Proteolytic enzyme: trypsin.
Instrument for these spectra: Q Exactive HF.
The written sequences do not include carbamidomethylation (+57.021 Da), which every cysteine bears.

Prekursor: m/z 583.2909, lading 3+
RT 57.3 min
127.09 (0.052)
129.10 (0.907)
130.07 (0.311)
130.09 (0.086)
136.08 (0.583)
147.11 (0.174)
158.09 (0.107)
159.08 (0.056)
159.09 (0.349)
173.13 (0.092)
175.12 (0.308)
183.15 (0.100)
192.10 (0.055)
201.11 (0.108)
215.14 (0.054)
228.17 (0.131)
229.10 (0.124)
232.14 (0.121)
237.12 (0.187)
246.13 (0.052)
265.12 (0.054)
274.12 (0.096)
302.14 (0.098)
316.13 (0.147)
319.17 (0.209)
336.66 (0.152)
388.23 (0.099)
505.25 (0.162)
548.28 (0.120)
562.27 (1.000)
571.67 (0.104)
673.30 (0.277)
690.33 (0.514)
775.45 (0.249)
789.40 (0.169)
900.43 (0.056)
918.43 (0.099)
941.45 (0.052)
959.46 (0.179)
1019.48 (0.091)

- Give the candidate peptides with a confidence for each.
  VKPMSWTEVQGWSGR
Est. probability: 0.98
Other contenders: -

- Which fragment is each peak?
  [(562.27, "y5"), (690.33, "y6"), (159.09, "W immonium"), (175.12, "y1"), (673.30, "y6-NH3"), (319.17, "y3"), (959.46, "b8"), (789.40, "y7"), (505.25, "y4"), (336.66, "y6-H2O^2+"), (316.13, "PMS internal"), (228.17, "b2"), (229.10, "PM internal"), (232.14, "y2"), (201.11, "PM-CO internal"), (158.09, "y1-NH3"), (918.43, "y8"), (302.14, "y3-NH3"), (274.12, "SW internal"), (1019.48, "y9"), (900.43, "y8-H2O"), (941.45, "b8-H2O")]

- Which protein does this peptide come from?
  ATP-dependent 6-phosphofructokinase (DPMN_022614, A0A9D4NMT4), residues 481 to 495.